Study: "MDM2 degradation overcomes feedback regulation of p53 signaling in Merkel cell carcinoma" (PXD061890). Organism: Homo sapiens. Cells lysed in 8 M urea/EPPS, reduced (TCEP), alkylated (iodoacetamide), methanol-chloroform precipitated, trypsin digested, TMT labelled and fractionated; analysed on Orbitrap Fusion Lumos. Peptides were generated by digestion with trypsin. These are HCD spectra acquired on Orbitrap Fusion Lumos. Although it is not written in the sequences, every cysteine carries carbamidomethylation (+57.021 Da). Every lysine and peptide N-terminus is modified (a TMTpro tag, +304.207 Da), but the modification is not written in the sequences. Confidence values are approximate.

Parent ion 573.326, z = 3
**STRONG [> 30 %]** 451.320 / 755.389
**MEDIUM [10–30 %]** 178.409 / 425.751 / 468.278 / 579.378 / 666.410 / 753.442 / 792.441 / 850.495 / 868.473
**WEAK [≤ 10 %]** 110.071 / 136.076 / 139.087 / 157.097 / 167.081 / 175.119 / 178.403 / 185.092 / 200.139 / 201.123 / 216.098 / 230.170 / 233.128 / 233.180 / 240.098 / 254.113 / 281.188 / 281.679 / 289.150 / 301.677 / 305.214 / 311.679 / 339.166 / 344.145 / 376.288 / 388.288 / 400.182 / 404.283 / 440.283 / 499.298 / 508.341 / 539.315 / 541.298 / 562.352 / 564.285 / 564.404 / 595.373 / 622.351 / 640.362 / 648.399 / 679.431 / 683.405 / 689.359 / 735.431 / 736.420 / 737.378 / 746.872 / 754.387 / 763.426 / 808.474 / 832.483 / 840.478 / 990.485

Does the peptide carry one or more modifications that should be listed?
The answer is no.

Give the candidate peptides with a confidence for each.
YATDIPSSQK
Confidence: confident

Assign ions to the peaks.
136.076 is immonium Y; 157.097 is int(PS-CO); 167.081 is int(PS-H2O); 185.092 is int(PS); 216.098 is int(SQ); 281.679 is y2-NH3²⁺; 305.214 is cleaved tag; 400.182 is int(PSSQ); 425.751 is y5²⁺; 440.283 is a1; 451.320 is y1; 468.278 is b1; 539.315 is b2; 562.352 is y2-NH3; 579.378 is y2; 622.351 is b3-H2O; 640.362 is b3; 648.399 is y3-H2O; 666.410 is y3; 735.431 is y4-H2O; 736.420 is y4-NH3; 737.378 is b4-H2O; 753.442 is y4; 755.389 is b4; 832.483 is y5-H2O; 840.478 is a5; 850.495 is y5; 868.473 is b5